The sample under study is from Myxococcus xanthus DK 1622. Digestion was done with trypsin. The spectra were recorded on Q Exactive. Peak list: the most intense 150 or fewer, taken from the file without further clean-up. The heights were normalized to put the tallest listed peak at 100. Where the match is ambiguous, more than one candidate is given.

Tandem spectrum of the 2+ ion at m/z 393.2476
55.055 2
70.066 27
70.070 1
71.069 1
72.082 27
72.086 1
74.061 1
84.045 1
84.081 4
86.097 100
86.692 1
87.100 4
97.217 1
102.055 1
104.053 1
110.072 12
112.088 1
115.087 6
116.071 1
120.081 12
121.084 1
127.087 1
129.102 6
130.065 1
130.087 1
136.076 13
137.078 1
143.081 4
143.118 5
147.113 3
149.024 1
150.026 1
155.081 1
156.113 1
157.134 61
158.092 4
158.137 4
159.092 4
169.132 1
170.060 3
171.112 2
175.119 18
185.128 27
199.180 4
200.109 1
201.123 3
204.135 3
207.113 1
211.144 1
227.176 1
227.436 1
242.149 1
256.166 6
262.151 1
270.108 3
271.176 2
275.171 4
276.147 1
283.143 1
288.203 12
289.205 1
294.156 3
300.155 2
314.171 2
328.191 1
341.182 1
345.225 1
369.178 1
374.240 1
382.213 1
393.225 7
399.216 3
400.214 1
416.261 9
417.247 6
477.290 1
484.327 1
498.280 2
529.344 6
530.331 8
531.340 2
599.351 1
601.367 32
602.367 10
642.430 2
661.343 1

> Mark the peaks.
- 175.12: y1
- 288.20: y2
- 417.25: y3
- 530.33: y4
- 601.37: y5
- 185.13: b2
- 256.17: b3
- 158.09: y1-NH3
- 271.18: y2-NH3
- 157.13: a2
- 314.17: ALE internal
- 84.05: imm(E-H2O)
- 86.10: imm(L/I)
- 102.06: imm(E)
- 112.09: imm(R-NH3)
- 87.10: imm(L/I) iso1
- 158.14: a2 iso1
- 289.21: y2 iso1
- 602.37: y5 iso1

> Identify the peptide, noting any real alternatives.
ALALELR (confidence 99%)
Looks chimeric with: AALLAGLR, charge 2, m/z 392.76; its peaks: b2 143.08, y3 345.23, y4 416.26, y5 529.34, y6 642.43